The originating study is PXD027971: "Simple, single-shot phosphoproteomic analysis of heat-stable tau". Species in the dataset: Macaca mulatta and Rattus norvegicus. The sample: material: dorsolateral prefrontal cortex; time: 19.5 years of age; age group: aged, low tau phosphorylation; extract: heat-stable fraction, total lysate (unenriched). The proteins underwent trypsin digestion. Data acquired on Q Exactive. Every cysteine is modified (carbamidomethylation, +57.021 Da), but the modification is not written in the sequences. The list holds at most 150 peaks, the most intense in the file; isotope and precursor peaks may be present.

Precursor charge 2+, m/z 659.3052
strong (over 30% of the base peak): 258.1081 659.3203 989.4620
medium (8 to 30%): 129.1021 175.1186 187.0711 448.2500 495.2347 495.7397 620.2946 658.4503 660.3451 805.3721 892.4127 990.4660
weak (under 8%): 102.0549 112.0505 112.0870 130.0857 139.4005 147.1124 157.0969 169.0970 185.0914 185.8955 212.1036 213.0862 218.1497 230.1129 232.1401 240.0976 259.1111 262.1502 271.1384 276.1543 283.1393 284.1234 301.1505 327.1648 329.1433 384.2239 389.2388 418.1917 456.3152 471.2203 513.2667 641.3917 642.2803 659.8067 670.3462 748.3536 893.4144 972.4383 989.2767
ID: ADAAPSGQGDSVSR 99%
Mods: none; Chemical formula: C51H84N18O23; Error: +0.1 ppm; Share of listed intensity explained: 56%; Bonds covered: 10 of 13; From protein: G protein-regulated inducer of neurite outgrowth 1 (GPRIN1, H9FPJ5); Protein's organism: Macaca mulatta; Observed mass: 1316.596 Da
Explained peaks: {"112.0870": "imm. R-NH3", "157.0969": "PS-CO internal", "169.0970": "AP internal", "175.1186": "y1", "185.0914": "PS internal", "187.0711": "b2", "230.1129": "a3", "240.0976": "b3-H2O", "258.1081": "b3", "259.1111": "b3 13C", "262.1502": "y2", "301.1505": "a4", "327.1648": "AAPS internal", "329.1433": "b4", "448.2500": "y4", "495.2347": "y10++", "495.7397": "y10++ 13C", "620.2946": "y6", "748.3536": "y7", "805.3721": "y8", "892.4127": "y9", "893.4144": "y9 13C", "972.4383": "y10-NH3", "989.4620": "y10", "990.4660": "y10 13C"}